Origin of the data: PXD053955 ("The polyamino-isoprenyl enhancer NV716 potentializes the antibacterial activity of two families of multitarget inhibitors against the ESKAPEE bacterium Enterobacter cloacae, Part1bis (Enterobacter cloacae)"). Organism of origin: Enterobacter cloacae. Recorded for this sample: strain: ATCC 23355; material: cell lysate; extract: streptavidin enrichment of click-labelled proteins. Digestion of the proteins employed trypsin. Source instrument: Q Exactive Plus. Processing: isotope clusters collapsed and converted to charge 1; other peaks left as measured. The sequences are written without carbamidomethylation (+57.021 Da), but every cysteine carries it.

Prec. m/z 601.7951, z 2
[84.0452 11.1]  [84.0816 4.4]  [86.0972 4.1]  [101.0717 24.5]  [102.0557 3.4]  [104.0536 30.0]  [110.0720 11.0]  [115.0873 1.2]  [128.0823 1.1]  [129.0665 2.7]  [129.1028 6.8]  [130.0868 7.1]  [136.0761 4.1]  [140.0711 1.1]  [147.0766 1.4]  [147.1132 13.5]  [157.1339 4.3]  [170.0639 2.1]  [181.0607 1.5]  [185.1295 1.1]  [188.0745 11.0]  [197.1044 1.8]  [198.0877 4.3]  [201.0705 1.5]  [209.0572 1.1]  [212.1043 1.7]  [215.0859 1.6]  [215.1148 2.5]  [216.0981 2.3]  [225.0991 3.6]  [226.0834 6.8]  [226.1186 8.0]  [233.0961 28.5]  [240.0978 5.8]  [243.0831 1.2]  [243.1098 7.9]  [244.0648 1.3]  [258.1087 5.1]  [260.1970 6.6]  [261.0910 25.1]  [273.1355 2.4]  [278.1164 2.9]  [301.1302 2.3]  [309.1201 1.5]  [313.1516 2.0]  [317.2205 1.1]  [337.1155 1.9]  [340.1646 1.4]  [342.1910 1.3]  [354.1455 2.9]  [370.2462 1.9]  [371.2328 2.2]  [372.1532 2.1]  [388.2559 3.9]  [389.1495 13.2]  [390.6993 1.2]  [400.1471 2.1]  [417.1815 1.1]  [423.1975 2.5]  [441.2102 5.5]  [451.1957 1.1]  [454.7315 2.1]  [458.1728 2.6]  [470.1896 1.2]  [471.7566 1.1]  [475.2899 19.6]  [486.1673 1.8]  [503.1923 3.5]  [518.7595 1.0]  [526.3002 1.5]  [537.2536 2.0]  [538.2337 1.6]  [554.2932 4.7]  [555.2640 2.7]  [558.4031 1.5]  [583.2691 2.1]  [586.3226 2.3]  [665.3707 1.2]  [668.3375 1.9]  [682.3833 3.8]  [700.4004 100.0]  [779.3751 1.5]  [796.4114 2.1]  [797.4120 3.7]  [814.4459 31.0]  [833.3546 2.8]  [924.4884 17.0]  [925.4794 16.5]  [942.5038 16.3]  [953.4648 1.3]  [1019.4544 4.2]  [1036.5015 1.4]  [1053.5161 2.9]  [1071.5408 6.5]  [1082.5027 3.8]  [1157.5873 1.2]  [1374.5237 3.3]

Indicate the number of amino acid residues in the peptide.
10 residues.

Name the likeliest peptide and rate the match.
MEQNPQSQLK, 99%

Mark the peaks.
147.1132 [y1+]; 260.1970 [y2+]; 388.2559 [y3+]; 475.2899 [y4+]; 700.4004 [y6+]; 814.4459 [y7+]; 942.5038 [y8+]; 471.7566 [y8++]; 1071.5408 [y9+]; 261.0910 [b2+]; 389.1495 [b3+]; 503.1923 [b4+]; 129.1028 [y1-H2O+]; 130.0868 [y1-NH3+]; 370.2462 [y3-H2O+]; 371.2328 [y3-NH3+]; 586.3226 [y5-NH3+]; 682.3833 [y6-H2O+]; 342.1910 [y6-NH3++]; 797.4120 [y7-NH3+]; 924.4884 [y8-H2O+]; 925.4794 [y8-NH3+]; 243.0831 [b2-H2O+]; 486.1673 [b4-NH3+]; 233.0961 [a2+]; 198.0877 [QS-H2O internal]; 212.1043 [NP internal]; 215.1148 [QN-CO internal]; 216.0981 [QS internal]; 226.1186 [PQ internal]; 240.0978 [EQ-H2O internal]; 243.1098 [QN internal]; 258.1087 [EQ internal]; 313.1516 [PQS internal]; 340.1646 [QNP internal]; 372.1532 [EQN internal]; 441.2102 [PQSQ internal]; 554.2932 [PQSQL internal]; 84.0452 [Imm-E-H2O]; 84.0816 [Imm-K-NH3]; 86.0972 [Imm-L/I]; 101.0717 [Imm-Q]; 102.0557 [Imm-E]; 104.0536 [Imm-M]

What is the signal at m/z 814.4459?
The ion y7+ accounts for m/z 814.4459: the last 7 residues (NPQSQLK), charge 1+.